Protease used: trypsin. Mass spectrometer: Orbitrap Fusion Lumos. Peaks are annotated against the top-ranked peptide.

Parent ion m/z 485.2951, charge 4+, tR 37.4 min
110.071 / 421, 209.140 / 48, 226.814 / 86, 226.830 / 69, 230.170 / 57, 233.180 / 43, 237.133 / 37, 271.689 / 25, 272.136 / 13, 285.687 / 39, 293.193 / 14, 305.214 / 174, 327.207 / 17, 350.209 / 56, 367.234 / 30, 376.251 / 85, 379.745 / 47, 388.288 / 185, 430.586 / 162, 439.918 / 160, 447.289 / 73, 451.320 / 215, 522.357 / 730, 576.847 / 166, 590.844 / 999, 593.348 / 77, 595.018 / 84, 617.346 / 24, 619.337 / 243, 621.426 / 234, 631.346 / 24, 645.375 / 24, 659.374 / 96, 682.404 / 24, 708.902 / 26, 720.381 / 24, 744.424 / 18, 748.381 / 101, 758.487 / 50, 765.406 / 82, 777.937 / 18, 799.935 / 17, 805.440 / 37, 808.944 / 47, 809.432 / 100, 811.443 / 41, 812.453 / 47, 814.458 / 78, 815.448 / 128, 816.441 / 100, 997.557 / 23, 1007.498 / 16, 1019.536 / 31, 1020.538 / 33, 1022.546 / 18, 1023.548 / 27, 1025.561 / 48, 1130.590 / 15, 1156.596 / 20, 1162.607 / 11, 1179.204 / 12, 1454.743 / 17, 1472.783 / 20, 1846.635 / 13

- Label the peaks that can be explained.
  451.320 (y_1), 522.357 (y_2), 621.426 (y_3), 758.487 (y_4), 379.745 (y_4^2+), 376.251 (b_1), 447.289 (b_2), 619.337 (b_4), 748.381 (b_5), 590.844 (b_6^2+), 659.374 (b_7^2+), 439.918 (b_7^3+), 708.902 (b_8^2+), 744.424 (b_9^2+), 720.381 (a_5), 209.140 (int. HV-28), 237.133 (int. HV), 110.071 (imm H), 305.214 (tag ion)

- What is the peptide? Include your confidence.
  [TMTpro]-AAGDEK[TMTpro]HVAK[TMTpro]
P(correct): 0.99

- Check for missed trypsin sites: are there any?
  1 (after K6).